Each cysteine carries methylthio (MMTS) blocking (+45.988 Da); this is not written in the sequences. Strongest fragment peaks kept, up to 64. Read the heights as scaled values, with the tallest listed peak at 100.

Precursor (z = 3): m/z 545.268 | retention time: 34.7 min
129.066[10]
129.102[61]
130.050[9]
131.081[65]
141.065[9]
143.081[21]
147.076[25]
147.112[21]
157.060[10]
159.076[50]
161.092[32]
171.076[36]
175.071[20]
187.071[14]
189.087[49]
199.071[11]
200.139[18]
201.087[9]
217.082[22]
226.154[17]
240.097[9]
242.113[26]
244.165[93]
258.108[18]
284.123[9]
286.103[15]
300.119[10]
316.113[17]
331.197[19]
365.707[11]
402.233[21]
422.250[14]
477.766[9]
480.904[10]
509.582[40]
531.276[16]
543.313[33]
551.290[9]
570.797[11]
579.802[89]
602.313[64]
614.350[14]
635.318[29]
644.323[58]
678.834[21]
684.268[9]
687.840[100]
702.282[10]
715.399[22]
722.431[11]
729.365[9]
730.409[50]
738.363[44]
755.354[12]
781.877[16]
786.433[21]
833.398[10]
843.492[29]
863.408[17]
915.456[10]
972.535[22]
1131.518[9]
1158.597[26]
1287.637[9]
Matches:
1) ASTSEGEEIKAEASPK 0.99
Mods: none; Molecular formula: C67H112N18O29; Backbone bonds with an ion: 15 of 15; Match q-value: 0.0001; Organism: Marchantia polymorpha; Measured neutral mass: 1632.782 Da
Fragment ions: y13^2+ 687.840, y2 244.165, y11^2+ 579.802, a2 131.081, y6 602.313, y1-H2O 129.102, y12^2+ 644.323, y7 730.409, b2 159.076, int. ST 189.087, y14^2+ 738.363, int. ST-H2O 171.076, int. ST-CO 161.092, y8 843.492, y12-H2O^2+ 635.318, y11 1158.597, b3-H2O 242.113, y9 972.535, int. SE 217.082, y1 147.112, y13-H2O^2+ 678.834, y4 402.233, y3 331.197, int. KA 200.139, y2-H2O 226.154, int. EGE 316.113, y15^2+ 781.877, y5 531.276, int. EG 187.071, y8^2+ 422.250, y7^2+ 365.707, y11-H2O^2+ 570.797, int. SE-H2O 199.071, y14-H2O^2+ 729.365, b2-H2O 141.065, y9-H2O^2+ 477.766, int. AE 201.087, y10^2+ 551.290, y12 1287.637
Apparently also in the isolation window: SSEATAPDALK [z=2] - b2 175.071, y5 543.313, y6 614.350, y7 715.399, y8 786.433

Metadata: The sample analysed here came from Marchantia polymorpha. For digestion, trypsin was used. Tandem mass spectra were obtained on Orbitrap Exploris 480 by means of HCD fragmentation.